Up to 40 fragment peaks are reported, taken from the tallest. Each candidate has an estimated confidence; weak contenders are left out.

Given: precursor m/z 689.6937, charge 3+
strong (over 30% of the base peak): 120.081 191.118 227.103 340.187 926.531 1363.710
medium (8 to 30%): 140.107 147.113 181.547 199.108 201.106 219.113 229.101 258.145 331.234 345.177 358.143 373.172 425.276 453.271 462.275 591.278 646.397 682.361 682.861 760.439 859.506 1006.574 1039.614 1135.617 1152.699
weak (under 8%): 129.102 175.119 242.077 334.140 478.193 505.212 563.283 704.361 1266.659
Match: AFDSGIIPMEFVNK(+56.03)MK(+56.03)K (high, 90%)
Modifications: propionylation on K14 and propionylation on K16
Calculated monoisotopic mass: 2066.0581 Da
Intensity explained: 56%
Protein match: ATP-citrate synthase (ACLY, P53396)
Protein positions: 949-965
Protein's organism: Homo sapiens
Precursor neutral mass: 2066.059 Da
Order taken from the database: A1-F2, S4-G5
Fragment assignments:
  120.081 imm. F
  191.118 a2+
  1363.710 y10+
  760.439 y5+
  859.506 y6+
  1006.574 y7+
  358.143 internal PME
  373.172 internal DSGI
  331.234 y2+
  1135.617 y8+
  682.861 y10++ 13C
  462.275 y3+
  682.361 y10++
  591.278 b6+
  258.145 internal SGI
  219.113 b2+
  201.106 internal PM-CO
  229.101 internal PM
  646.397 y4+
  147.113 y1+
  334.140 b3+
  563.283 a6+
  704.361 b7+
  505.212 internal PMEF
  1266.659 y9+
  129.102 y1-H2O+
  478.193 b5+

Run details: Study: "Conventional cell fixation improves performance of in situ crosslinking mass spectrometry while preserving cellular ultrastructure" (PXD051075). Species listed for the study: Escherichia coli and Homo sapiens. Sample conditions: strain: A549; material: cells; treatment: no fixation; dose: 1 mM labeling reagent; time: 30 min labeling; medium: Ham's F-12K with 10% FBS. The peptides result from digestion with trypsin. Note that the data were acquired on Orbitrap Eclipse with HCD fragmentation.